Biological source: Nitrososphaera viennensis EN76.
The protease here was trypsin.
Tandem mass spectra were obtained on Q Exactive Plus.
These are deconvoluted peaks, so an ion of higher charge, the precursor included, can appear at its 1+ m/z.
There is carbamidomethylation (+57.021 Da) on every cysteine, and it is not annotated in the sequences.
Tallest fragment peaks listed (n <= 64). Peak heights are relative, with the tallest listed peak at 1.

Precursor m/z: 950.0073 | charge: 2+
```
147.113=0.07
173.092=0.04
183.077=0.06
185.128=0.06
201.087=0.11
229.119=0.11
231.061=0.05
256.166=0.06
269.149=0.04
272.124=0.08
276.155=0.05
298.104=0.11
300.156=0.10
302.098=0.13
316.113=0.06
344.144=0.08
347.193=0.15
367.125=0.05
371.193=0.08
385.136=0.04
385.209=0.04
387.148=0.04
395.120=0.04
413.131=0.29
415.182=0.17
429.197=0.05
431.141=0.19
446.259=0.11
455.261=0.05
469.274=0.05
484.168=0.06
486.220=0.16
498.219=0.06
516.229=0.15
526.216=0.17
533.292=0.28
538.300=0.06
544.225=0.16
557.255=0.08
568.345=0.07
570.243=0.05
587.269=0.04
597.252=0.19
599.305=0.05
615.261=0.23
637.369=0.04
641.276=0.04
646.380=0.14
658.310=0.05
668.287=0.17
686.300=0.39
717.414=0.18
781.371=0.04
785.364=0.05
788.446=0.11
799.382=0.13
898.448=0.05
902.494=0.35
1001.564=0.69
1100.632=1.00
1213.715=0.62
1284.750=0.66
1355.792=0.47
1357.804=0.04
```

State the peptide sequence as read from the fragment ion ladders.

Converting the precursor at m/z 950.0073 (2+) to neutral mass gives 1898.000 Da.

Take water plus a proton (19.018) as the start and read the y series from the C-terminus:
y1 147.113: +128.095 = K
y2 276.155: +129.042 = E
y3 347.193: +71.038 = A
y4 446.259: +99.066 = V
y5 533.292: +87.033 = S
y6 646.380: +113.088 = L/I
y7 717.414: +71.034 = A
y8 788.446: +71.032 = A
y9 902.494: +114.048 = N
y10 1001.564: +99.070 = V
y11 1100.632: +99.068 = V
y12 1213.715: +113.083 = L/I
y13 1284.750: +71.035 = A
y14 1355.792: +71.042 = A
How far from the last y ion to MH+? 543.22 = a gap (residues unknown)

b ladder, starting at 1.007 for a proton, read from the N-terminus:
b2 201.087: +200.080 = a gap (could be A + E, in either order)
b3 316.113: +115.026 = D
b4 431.141: +115.028 = D
b5 544.225: +113.084 = L/I
b6 615.261: +71.036 = A
b7 686.300: +71.039 = A
b8 799.382: +113.082 = L/I
b9 898.448: +99.066 = V

These steps get as far as [200.080]DDLAALVVNAALSVAEK, leaving the gaps open. Mass does not tell L from I, so L stands for either.

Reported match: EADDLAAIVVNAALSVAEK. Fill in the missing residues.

Gap 200.080 -> EA (200.080)
Calculated mass 1898.000 Da; observed 1898.000 Da.

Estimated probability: 99%
What each peak is: y1 +K = 147.113; y2 +E = 276.155; y3 +A = 347.193; y4 +V = 446.259; y5 +S = 533.292; y6 +L = 646.380; y7 +A = 717.414; y8 +A = 788.446; y9 +N = 902.494; y10 +V = 1001.564; y11 +V = 1100.632; y12 +I = 1213.715; y13 +A = 1284.750; y14 +A = 1355.792; b2 +EA = 201.087; b3 +D = 316.113; b4 +D = 431.141; b5 +L = 544.225; b6 +A = 615.261; b7 +A = 686.300; b8 +I = 799.382; b9 +V = 898.448; b2-H2O = 183.077; b3-H2O = 298.104; b4-H2O = 413.131; b5-H2O = 526.216; b6-H2O = 597.252; b7-H2O = 668.287; b8-H2O = 781.371; a2 = 173.092; a5 = 516.229; a6 = 587.269; LA internal = 185.128; DL internal = 229.119; DD internal = 231.061; LAA internal = 256.166; DLA internal = 300.156; ADD internal = 302.098; DDL internal = 344.144; DLAA internal = 371.193; ADDL internal = 415.182